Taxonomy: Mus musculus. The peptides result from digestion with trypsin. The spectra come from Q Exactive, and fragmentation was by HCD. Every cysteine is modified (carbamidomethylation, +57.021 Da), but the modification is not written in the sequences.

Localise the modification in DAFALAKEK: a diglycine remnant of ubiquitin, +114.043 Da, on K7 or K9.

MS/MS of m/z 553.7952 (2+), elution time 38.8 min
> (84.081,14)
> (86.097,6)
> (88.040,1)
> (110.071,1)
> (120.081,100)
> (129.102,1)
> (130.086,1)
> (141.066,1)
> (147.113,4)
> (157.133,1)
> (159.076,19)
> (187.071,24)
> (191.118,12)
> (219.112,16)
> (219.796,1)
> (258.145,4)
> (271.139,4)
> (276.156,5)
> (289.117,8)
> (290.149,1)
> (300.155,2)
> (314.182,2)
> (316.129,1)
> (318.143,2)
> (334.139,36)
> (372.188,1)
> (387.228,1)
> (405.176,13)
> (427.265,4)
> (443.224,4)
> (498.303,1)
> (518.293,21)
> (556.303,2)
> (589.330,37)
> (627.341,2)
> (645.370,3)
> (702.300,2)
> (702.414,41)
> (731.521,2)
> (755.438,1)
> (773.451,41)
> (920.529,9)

K7 fits y1 at 147.113 and y2 at 276.156; the alternative, K9, fails to. The position is K7, as in DAFALAK(gg)EK.

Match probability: 0.99
Peak identities:
immonium F 120.081
y6 773.451
y5 702.414
y4 589.330
b3 334.139
b2 187.071
y3 518.293
a2 159.076
internal AF 219.112
immonium K-NH3 84.081
b4 405.176
internal AF-CO 191.118
immonium L/I 86.097
y2 276.156
internal LAK(gg) 427.265
y1 147.113
internal AK(gg)E 443.224
y2-H2O 258.145
internal AK(gg) 314.182
internal AFA 290.149
internal K(gg)E 372.188
y1-NH3 130.086
internal ALAK(gg) 498.303
y1-H2O 129.102
y6-H2O 755.438
y6(2+) 387.228
a1 88.040
b3-H2O 316.129